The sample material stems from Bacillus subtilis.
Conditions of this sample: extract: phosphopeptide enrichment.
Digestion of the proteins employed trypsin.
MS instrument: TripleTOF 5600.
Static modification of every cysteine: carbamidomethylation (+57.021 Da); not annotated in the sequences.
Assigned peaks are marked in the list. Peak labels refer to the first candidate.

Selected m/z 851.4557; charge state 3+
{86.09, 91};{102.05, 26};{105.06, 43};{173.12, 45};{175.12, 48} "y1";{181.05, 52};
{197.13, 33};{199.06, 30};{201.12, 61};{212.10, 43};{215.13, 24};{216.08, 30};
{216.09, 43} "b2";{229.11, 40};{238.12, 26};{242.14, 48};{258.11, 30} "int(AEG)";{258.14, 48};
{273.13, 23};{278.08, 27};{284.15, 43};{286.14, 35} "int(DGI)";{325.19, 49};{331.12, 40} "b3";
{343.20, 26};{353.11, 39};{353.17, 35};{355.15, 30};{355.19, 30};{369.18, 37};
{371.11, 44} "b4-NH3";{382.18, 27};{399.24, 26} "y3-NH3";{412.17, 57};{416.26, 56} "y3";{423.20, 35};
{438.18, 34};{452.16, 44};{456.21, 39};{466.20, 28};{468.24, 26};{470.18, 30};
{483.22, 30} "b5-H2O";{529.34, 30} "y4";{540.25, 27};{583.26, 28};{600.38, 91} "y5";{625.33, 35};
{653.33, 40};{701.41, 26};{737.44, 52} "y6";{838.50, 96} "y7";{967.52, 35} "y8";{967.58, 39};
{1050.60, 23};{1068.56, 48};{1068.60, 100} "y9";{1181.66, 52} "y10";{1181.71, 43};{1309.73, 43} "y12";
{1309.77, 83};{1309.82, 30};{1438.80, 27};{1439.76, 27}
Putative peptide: SQDGISLIQTAEGALTETHAILQR 90%
Elemental formula: C108H182N32O39
Precursor error: +8.3 ppm
Matched intensity: 32%
Bonds covered: 12 of 23
Protein's organism: Bacillus subtilis
Measured neutral mass: 2551.345 Da